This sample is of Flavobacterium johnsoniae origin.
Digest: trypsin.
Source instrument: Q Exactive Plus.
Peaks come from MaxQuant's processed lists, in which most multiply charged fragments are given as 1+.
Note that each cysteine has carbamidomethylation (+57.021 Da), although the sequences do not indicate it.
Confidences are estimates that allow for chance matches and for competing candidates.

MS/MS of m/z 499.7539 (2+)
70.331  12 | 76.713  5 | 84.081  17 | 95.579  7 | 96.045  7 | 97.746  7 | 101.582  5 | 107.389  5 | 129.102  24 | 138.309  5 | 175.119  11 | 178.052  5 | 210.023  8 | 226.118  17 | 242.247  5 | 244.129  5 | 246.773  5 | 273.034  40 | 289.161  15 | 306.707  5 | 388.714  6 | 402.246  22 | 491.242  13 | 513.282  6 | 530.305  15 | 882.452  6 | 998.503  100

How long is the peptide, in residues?
8 residues.

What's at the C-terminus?
That is arginine (R).

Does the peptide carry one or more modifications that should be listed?
Yes, report cyclisation to pyroglutamate on the N-terminus.

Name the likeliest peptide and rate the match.
(pyro)-QNDKQLNR [0.99]

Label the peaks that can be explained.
[(84.081, "imm(K-NH3)"), (175.119, "y1"), (289.161, "y2"), (402.246, "y3"), (491.242, "prec-NH3²⁺"), (513.282, "y4-NH3"), (530.305, "y4"), (998.503, "prec")]

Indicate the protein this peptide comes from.
Pyrrolo-quinoline quinone repeat domain-containing protein (BKM63_02565, A0A1J7CTZ3), residues 535 to 542; number of other genes with the same peptide: 1.

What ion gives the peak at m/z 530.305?
At m/z 530.305 the ion is y4, which denotes the last 4 residues (QLNR), charge 1+.

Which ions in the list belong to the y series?
y1, y2, y3 and y4.